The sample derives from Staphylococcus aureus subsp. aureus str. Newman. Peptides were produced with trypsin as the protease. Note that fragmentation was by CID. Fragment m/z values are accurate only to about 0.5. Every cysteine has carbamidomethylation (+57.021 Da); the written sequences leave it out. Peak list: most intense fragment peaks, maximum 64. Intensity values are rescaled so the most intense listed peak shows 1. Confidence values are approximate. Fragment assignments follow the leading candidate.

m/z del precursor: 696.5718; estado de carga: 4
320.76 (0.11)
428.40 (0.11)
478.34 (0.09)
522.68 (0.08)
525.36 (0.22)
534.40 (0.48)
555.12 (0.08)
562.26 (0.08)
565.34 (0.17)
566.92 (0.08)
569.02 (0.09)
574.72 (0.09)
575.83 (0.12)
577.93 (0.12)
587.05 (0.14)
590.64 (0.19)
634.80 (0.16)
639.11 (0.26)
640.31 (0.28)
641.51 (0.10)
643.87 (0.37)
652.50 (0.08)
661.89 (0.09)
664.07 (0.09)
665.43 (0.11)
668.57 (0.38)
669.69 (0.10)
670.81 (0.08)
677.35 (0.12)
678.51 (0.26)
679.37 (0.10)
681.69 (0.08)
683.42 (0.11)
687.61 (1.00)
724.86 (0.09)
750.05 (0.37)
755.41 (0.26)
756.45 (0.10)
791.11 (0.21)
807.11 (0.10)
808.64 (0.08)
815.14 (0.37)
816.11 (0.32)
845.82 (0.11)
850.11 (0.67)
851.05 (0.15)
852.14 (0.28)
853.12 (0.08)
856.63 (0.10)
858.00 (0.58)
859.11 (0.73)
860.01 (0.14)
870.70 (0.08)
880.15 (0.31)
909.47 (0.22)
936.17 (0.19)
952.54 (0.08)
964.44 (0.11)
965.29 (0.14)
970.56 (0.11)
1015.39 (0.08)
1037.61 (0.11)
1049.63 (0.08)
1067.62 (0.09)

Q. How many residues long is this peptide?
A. Residues: 25.

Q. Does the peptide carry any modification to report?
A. No modification to report.

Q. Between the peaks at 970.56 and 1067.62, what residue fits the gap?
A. Between the peaks lies a gap of 97.06, matching proline (P), for which the residue mass is 97.05.

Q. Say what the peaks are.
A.
  640.31 y6
  320.76 y6^2
  755.41 y7
  970.56 y10
  1067.62 y11
  534.40 y11^2
  577.93 y12^2
  724.86 y14^2
  870.70 y16^2
  858.00 y23^3
  665.43 b6
  587.05 b10^2
  668.57 b11^2
  750.05 b12^2
  859.11 b14^2
  936.17 b16^2
  964.44 b17^2
  1015.39 b18^2
  880.15 b24^3
  565.34 y5-18
  952.54 y10-18
  1049.63 y11-18
  850.11 b14-18^2
  815.14 b13^2 or y22^3
  756.45 y7+i

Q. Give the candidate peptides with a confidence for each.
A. LVEAHDIEHQYYMSPGGTDGGEIHK
Probability: 0.99

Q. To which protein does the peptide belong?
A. Glutamyl-aminopeptidase (NWMN_1638, A0A0H3KH34), residues 280 to 304.

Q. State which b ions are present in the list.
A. b6, b10, b11, b12, b14, b16, b17, b18 and b24.

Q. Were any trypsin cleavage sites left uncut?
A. None.

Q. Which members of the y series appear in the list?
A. y6, y7, y10, y11, y12, y14, y16 and y23.